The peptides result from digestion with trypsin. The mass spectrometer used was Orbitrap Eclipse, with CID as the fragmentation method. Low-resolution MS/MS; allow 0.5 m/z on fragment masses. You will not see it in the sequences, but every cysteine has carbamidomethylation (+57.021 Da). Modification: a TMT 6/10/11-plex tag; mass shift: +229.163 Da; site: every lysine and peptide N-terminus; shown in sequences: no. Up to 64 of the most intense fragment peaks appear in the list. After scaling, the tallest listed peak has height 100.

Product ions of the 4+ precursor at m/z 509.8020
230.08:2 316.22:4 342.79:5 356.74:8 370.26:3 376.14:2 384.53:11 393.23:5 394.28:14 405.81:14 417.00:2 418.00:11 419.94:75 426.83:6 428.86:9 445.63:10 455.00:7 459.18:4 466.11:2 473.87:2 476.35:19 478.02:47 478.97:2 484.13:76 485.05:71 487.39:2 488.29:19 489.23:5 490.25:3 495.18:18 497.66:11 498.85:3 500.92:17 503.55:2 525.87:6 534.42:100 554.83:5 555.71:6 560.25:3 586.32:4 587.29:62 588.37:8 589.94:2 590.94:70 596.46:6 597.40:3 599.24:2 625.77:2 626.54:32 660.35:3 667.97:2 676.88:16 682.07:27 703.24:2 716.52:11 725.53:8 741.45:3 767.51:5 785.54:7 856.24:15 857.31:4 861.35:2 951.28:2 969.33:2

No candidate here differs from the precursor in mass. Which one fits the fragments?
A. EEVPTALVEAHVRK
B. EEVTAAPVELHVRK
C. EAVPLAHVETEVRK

A, EEVPTALVEAHVRK.

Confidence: high
Annotation: 376.14 y1, 316.22 y3++, 534.42 y7++, 356.74 y7+++, 590.94 y8++, 394.28 y8+++, 626.54 y9++, 418.00 y9+++, 676.88 y10++, 725.53 y11++, 484.13 y11+++, 488.29 b2, 587.29 b3, 785.54 b5, 856.24 b6, 428.86 b6++, 969.33 b7, 716.52 y11-H2O++, 476.35 b7-H2O++, 489.23 b2 isotope, 588.37 b3 isotope, 857.31 b6 isotope